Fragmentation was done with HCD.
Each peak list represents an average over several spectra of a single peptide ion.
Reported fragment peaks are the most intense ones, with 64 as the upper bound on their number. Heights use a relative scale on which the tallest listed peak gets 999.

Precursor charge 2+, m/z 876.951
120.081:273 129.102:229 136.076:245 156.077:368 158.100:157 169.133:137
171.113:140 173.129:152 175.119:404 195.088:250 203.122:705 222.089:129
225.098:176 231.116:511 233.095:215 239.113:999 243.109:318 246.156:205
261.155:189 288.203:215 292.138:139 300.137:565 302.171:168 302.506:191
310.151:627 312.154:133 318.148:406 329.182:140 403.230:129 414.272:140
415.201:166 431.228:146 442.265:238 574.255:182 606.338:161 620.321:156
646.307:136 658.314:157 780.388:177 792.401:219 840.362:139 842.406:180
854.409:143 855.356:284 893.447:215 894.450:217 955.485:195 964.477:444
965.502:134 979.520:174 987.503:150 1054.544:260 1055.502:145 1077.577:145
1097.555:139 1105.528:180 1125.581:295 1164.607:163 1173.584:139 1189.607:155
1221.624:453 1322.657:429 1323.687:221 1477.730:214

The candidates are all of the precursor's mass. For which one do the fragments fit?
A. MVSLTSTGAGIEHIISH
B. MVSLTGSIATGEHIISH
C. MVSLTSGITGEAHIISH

Answer: B
In terms of matched b and y ions, the counts are 8 for A, 12 for B and 10 for C.

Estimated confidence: high, 99%
Ions assigned:
y1: 156.08
y2: 243.11
y5: 606.34
y7: 792.40
y8: 893.45
y9: 964.48
y10: 1077.58
y11: 1164.61
y12: 1221.62
b2: 231.12
b3: 318.15
b4: 431.23
y2-H2O: 225.10
b3-H2O: 300.14
a2: 203.12
int. SLT: 302.17
int. GSIA: 329.18
y8+i: 894.45